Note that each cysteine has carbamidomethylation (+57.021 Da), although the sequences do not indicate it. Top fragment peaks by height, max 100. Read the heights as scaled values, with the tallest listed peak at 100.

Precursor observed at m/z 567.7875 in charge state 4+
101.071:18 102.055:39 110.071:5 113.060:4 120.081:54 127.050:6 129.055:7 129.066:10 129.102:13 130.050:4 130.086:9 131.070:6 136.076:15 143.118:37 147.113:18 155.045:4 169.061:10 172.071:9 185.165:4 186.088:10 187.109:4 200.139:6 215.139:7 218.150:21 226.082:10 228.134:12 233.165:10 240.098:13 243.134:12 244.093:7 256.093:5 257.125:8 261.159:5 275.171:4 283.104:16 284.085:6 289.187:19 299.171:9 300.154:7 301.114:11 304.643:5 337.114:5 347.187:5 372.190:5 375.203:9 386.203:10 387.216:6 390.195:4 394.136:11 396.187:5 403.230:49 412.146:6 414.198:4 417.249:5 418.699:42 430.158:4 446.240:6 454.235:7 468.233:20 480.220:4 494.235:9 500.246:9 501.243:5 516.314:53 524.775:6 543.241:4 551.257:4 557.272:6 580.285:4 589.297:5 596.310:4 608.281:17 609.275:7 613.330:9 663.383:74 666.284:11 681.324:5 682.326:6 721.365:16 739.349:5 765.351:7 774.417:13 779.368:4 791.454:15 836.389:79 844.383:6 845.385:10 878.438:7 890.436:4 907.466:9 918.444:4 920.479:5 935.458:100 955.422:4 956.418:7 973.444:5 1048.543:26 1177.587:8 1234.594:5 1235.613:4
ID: (+43.01)-LGEHNIEVLEGNEQFINAAK
Estimated confidence: very high, 99%
Modifications: carbamylation on the N-terminus
Formula: C98H154N28O34
Precursor mass error: +1.2 ppm
Cleavages seen: 13 of 19
Residues whose order the peaks leave open: L1-H4, N5-E7, G11-N12
Identified fragments: 101.071 Imm-Q | 102.055 Imm-E | 110.071 Imm-H | 120.081 Imm-F | 129.102 a1 | 130.086 y1-NH3 | 147.113 y1 | 172.071 internal GN | 186.088 internal NA | 200.139 y2-H2O | 215.139 internal IE-CO | 218.150 y2 | 226.082 internal NE-H2O | 228.134 internal NI | 233.165 internal FI-CO | 243.134 internal IE | 244.093 internal NE | 257.125 internal NAA | 261.159 internal FI | 283.104 internal EGN-H2O | 289.187 y3 | 299.171 internal INA | 300.154 internal LEG | 301.114 internal EGN | 375.203 internal FIN | 386.203 y4-NH3 | 403.230 y4 | 414.198 internal LEGN | 418.699 b7++ | 430.158 internal EGNE | 446.240 internal FINA | 468.233 b8++ | 480.220 b4 | 494.235 internal EHNI | 516.314 y5 | 524.775 b9++ | 580.285 b10-H2O++ | 589.297 b10++ | 663.383 y6 | 739.349 b13++ | 774.417 y7-NH3 | 836.389 b7 | 907.466 a8 | 920.479 y8 | 935.458 b8 | 1048.543 b9 | 1177.587 b10
Apparently also in the isolation window: SGVQQLIQYYQDQK, charge 3, m/z 566.62; its peaks: 275.171 y2 | 372.190 b4 | 390.195 y3 | 500.246 b5 | 613.330 b6 | 681.324 y5 | 844.383 y6

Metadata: organism=Homo sapiens. Experimental condition: material: high density lipoprotein (HDL) particles; clinical group: healthy control; fraction: SCX salt step 50 mM; method: 2D SCX/RP LC-MS/MS, Q Exactive. Enzymatic digestion was performed using trypsin. Fragmentation: HCD.